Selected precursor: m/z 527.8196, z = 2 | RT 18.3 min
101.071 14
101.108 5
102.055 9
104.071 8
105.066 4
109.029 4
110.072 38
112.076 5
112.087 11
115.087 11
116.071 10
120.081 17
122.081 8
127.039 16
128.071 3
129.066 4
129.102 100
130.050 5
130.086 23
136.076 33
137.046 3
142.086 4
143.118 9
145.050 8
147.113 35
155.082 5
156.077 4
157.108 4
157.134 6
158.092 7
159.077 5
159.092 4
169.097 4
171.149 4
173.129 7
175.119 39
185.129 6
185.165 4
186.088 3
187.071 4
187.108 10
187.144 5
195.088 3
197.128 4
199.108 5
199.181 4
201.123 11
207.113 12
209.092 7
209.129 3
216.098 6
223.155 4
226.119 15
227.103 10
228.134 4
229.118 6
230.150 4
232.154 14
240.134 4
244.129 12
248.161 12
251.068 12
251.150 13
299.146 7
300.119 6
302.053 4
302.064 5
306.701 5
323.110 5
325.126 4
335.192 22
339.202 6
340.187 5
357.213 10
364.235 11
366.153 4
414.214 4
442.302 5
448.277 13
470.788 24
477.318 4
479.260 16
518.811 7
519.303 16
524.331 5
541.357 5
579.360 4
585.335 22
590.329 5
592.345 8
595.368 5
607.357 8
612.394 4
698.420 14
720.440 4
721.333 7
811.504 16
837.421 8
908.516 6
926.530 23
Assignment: KIDHLLSTK (confidence 60%); KIHDLLSTK (confidence 15%); another sequence or form (confidence 25%)
The order of two neighbouring residues is in doubt.
Observed mass: 1053.625 Da
Peak labels for the leading candidate: 101.108 [a1+] | 110.072 [Imm-H] | 129.102 [y1-H2O+] | 130.086 [y1-NH3+] | 147.113 [y1+] | 230.150 [y2-H2O+] | 248.161 [y2+] | 335.192 [y3+] | 339.202 [b3-H2O+] | 340.187 [b3-NH3+] | 357.213 [b3+] | 364.235 [int HLL] | 448.277 [y4+] | 479.260 [int IDHL] | 518.811 [prec-H2O++] | 519.303 [prec-NH3++] | 579.360 [a5+] | 590.329 [b5-NH3+] | 607.357 [b5+] | 698.420 [y6+] | 720.440 [b6+] | 908.516 [b8+] | 926.530 [y8+]

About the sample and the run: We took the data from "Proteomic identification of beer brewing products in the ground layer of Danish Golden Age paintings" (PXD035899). The sample: material: painting ground layer (canvas). Proteolysis was carried out with trypsin. MS/MS on Q Exactive HF, fragmentation by HCD.